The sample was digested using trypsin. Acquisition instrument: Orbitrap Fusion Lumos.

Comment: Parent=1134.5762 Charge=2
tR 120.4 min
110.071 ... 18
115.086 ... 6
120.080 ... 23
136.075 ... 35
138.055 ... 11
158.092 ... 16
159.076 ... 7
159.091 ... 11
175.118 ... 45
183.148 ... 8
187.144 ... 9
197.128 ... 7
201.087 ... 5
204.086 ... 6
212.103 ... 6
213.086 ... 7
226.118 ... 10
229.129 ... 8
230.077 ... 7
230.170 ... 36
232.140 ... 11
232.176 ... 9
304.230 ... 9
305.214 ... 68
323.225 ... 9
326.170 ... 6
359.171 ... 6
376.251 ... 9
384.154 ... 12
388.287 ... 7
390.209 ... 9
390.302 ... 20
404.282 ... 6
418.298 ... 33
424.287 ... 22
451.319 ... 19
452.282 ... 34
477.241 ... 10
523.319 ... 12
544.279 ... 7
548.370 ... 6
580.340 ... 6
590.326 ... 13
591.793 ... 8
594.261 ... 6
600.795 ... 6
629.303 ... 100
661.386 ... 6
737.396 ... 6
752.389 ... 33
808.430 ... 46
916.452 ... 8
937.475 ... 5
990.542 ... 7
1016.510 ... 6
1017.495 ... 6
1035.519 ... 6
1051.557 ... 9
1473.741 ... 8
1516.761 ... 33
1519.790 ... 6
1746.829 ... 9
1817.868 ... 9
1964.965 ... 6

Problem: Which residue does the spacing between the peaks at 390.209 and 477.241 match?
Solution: A gap of 87.032 fits serine (S), residue mass 87.032.

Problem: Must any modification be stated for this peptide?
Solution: Yes, the peptide bears a TMTpro tag on the N-terminus.

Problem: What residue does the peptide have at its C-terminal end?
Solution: Arginine, symbol R.

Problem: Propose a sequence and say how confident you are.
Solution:
1. [+304.2071]-FAGGDYTTTIEAFISASGR (0.99)

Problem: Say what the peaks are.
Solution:
immonium F: 120.080
immonium Y: 136.075
y1-NH3: 158.092
y1: 175.118
int GGD: 230.077
y2: 232.140
tag ion: 305.214
y4: 390.209
a1: 424.287
b1: 452.282
y5: 477.241
b2: 523.319
b3: 580.340
y6: 590.326
y7: 737.396
b5: 752.389
y8: 808.430
y9: 937.475
y14: 1516.761

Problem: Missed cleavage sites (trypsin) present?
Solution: Missed sites: 0.

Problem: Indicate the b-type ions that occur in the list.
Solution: b1, b2, b3 and b5.